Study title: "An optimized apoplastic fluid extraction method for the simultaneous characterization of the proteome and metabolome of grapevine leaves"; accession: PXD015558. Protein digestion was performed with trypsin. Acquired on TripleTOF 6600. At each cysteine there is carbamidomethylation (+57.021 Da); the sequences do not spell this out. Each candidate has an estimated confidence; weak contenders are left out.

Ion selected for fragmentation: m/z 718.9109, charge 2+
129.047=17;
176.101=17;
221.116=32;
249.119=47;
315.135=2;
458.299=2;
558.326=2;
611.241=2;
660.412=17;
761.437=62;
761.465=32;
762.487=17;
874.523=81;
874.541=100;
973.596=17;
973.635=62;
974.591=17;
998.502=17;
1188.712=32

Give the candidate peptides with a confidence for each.
FTSQVLTTTGILR
Conf.: near certain
Other candidates: none found

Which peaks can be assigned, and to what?
y4 = 458.299, y6 = 660.412, y7 = 761.465, y8 = 874.541, y9 = 973.596, y11 = 1188.712, b2 = 249.119, y9 13C = 974.591

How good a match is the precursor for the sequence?
Error in ppm: +2.6 (calculated m/z 718.9090).